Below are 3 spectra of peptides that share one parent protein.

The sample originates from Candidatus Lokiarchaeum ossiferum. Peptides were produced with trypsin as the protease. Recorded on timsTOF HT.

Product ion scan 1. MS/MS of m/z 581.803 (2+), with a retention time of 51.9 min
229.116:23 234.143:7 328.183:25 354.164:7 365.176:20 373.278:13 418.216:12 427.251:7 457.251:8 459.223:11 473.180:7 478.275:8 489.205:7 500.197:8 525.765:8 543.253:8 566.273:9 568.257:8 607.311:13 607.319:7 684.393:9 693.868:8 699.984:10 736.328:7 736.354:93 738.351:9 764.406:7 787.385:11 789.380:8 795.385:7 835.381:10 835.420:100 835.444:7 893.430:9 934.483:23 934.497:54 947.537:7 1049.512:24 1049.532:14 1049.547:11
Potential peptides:
#1 LDVVEELMSK - 0.99
Interpreted peaks: 234.143 y2, 478.275 y4, 607.311 y5, 736.354 y6, 835.420 y7, 418.216 y7++, 934.497 y8, 1049.512 y9, 229.116 b2, 328.183 b3, 427.251 b4

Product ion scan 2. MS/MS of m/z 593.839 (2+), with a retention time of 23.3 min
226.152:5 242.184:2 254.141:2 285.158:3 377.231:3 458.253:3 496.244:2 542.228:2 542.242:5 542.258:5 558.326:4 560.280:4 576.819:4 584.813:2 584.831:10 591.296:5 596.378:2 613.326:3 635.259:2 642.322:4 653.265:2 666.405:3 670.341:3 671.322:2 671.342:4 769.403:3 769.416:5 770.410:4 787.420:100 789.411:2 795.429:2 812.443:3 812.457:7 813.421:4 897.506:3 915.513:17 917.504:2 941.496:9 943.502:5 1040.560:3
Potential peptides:
#1 ASLKPVSEEVK - 0.99
Interpreted peaks: 591.296 y5, 787.420 y7, 915.513 y8, 458.253 y8++, 558.326 y10++, 596.378 b6, 812.457 b8, 941.496 b9, 1040.560 b10, 769.403 y7-H2O, 897.506 y8-H2O, 795.429 b8-NH3, 584.831 prec-H2O++, 542.242 int. PVSEE

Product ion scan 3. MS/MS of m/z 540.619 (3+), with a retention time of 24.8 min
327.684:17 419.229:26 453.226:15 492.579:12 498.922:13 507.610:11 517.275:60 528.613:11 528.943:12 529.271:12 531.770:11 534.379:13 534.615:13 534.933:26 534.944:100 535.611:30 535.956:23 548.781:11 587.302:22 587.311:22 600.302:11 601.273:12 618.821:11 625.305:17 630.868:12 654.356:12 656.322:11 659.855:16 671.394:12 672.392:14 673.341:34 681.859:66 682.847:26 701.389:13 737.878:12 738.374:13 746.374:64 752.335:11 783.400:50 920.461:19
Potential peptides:
#1 KEITDLHEEIHAGK - 0.99
Interpreted peaks: 654.356 y6, 327.684 y6++, 783.400 y7, 920.461 y8, 517.275 y9++, 625.305 y11++, 681.859 y12++, 746.374 y13++, 587.302 b5, 419.229 b7++, 673.341 b11++, 534.615 prec-H2O+++, 534.944 prec-NH3+++

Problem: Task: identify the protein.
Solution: Uncharacterized protein (NEF87_004051, A0ABY6HWK5).

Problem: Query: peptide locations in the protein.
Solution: KEITDLHEEIHAGK (8-21), ASLKPVSEEVK (308-318), LDVVEELMSK (433-442).

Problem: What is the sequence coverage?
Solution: 7% of the protein: 35 of 488 residues.